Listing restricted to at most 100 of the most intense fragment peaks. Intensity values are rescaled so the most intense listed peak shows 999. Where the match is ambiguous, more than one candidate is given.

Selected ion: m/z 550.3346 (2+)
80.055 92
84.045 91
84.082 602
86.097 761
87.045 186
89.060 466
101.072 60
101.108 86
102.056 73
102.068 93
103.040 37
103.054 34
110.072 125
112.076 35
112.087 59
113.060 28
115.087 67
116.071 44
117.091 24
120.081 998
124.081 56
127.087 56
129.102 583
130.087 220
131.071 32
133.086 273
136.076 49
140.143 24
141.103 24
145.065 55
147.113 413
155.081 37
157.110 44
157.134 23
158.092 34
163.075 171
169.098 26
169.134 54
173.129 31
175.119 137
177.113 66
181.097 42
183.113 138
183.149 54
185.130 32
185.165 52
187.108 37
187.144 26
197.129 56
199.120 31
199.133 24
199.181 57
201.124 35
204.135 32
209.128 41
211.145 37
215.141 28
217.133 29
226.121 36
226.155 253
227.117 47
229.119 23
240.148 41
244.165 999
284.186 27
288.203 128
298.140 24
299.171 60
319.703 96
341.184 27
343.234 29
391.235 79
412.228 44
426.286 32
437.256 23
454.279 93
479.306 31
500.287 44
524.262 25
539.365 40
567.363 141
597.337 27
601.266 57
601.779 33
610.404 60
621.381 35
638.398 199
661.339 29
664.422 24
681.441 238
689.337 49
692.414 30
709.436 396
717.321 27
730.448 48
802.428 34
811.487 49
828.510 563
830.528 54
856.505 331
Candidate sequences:
* RSPIIAAFPK [99%]
PTMs: none
Chemical formula: C52H86N14O12
Monoisotopic mass: 1098.6550 Da
Precursor mass error: -0.3 ppm
Backbone bonds with an ion: 6 of 9
Order not shown by the fragments: R1-I4
Ions assigned: 147.113 is y1, 244.165 is y2, 391.235 is y3, 454.279 is b4, 567.363 is b5, 284.186 is b5 2+, 638.398 is b6, 319.703 is b6 2+, 709.436 is b7, 856.505 is b8, 129.102 is y1-H2O, 130.087 is y1-NH3, 226.155 is y2-H2O, 227.117 is b2-NH3, 437.256 is b4-NH3, 692.414 is b7-NH3, 426.286 is a4, 539.365 is a5, 610.404 is a6, 681.441 is a7, 828.510 is a8, 157.134 is internal IA-CO, 183.149 is internal PI-CO, 185.130 is internal IA, 211.145 is internal PI, 84.082 is immonium K-NH3, 86.097 is immonium L/I, 101.108 is immonium K, 112.087 is immonium R-NH3, 120.081 is immonium F

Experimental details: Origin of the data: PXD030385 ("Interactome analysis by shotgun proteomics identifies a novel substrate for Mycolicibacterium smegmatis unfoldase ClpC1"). Sampled organism(s): Mycolicibacterium smegmatis MC2 155. Conditions of this sample: strain: MC2155; treatment: anti-FLAG co-immunoprecipitation. Protein digestion was performed with trypsin. For these measurements the instrument was Q Exactive.